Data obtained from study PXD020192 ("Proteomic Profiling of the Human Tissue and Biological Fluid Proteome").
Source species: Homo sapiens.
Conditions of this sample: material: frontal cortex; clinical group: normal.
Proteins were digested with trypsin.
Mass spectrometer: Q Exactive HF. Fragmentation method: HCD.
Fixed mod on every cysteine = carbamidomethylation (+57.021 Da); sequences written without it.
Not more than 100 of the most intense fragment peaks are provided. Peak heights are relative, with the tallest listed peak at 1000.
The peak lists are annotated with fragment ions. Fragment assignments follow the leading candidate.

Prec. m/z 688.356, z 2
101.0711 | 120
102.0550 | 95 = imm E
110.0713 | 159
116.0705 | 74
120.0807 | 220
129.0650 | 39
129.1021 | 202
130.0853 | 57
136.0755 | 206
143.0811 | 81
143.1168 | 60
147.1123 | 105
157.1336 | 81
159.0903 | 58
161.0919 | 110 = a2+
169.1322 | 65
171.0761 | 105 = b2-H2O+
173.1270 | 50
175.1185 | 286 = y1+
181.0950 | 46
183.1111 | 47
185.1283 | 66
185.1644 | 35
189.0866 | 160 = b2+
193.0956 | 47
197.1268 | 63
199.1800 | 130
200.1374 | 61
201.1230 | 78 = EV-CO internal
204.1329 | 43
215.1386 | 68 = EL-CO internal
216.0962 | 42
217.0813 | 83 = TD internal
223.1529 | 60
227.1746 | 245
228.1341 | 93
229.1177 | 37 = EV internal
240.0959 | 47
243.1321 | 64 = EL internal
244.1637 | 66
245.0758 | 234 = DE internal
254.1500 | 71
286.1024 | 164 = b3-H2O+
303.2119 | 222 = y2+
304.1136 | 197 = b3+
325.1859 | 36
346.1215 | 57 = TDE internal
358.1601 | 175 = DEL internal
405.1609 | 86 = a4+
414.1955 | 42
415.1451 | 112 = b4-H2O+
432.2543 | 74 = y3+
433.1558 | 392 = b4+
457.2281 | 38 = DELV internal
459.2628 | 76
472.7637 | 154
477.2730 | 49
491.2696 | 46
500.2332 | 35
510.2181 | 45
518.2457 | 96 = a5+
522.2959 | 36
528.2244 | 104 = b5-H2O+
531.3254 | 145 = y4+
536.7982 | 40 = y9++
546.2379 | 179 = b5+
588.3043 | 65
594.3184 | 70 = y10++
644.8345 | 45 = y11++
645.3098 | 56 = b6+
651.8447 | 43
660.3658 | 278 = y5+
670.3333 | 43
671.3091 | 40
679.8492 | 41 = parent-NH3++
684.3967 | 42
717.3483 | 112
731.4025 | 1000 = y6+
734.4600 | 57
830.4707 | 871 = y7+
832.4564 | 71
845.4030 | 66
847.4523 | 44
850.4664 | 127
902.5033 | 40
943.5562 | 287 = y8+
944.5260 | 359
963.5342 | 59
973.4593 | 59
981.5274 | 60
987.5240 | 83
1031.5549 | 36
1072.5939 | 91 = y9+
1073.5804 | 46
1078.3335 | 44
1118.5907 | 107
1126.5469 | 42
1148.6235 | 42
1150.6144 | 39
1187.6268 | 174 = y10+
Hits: {"STDELVAEVEKR": "very strong, 99%"}
Formula: C57H98N16O23
Bonds covered: 11 of 11
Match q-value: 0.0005
Precursor neutral mass: 1374.697 Da